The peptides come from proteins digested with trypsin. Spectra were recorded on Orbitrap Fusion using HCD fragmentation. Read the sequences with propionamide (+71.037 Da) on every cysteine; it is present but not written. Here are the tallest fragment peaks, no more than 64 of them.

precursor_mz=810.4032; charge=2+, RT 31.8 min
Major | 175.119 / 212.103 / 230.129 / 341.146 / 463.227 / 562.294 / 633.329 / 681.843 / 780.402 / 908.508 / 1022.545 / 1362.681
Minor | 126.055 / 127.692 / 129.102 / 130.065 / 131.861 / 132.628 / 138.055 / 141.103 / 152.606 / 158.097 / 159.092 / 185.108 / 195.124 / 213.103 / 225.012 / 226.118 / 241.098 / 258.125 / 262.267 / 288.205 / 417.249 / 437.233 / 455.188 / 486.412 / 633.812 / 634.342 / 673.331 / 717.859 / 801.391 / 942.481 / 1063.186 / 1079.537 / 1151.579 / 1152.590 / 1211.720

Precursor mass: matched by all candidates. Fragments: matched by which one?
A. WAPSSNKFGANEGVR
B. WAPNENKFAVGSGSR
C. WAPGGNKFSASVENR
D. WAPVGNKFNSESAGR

(B)

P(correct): 99%
Assignments:
159.092,immonium W
175.119,y1
212.103,internal PN
230.129,a2
258.125,b2
341.146,internal PNE
455.188,internal PNEN
463.227,y5
562.294,y6
633.329,y7
673.331,y13-NH3(2+)
681.843,y13(2+)
780.402,y8
801.391,prec-H2O(2+)
908.508,y9
1022.545,y10
1151.579,y11
1152.590,y11 isotope
1362.681,y13